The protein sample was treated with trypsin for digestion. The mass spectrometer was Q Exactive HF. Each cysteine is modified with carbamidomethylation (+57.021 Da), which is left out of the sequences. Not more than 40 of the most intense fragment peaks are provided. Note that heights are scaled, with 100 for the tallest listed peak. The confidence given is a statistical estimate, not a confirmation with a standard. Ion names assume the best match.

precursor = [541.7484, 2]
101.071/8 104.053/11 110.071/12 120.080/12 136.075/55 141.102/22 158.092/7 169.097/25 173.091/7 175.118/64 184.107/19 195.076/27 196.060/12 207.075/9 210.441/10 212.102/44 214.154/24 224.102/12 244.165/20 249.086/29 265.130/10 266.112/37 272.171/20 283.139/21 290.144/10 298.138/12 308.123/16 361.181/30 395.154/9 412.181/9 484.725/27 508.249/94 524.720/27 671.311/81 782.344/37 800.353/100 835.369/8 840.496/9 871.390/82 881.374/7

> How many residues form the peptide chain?
Residue count: 9.

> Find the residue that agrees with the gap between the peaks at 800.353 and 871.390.
The two peaks differ by 71.037; this matches alanine (A), residue mass 71.037.

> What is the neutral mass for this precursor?
The calculation (m/z − 1.00728) × 2 returns 1081.482 Da.

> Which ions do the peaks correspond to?
y1+ (175.118), y2+ (290.144), y3+ (361.181), y4+ (508.249), y5+ (671.311), y6+ (800.353), y7+ (871.390), y8++ (484.725), b2+ (212.102), b3+ (283.139), b4+ (412.181), y1-NH3+ (158.092), y6-H2O+ (782.344), b2-NH3+ (195.076), b3-H2O+ (265.130), b3-NH3+ (266.112), b4-NH3+ (395.154), a2+ (184.107), int PA-CO (141.102), int PA (169.097), int PAE (298.138), imm. F (120.080), imm. Y (136.075)

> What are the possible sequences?
NPAEYFADR
Certainty: 99%

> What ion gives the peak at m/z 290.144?
Ion y2+ is the peak at m/z 290.144: the last 2 residues (DR), charge 1+.

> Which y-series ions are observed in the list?
y1, y2, y3, y4, y5, y6, y7 and y8.

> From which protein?
Annexin (LOC116308481, A0A6P8JAL5, Actinia tenebrosa), residues 458 to 466.

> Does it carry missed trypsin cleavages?
None.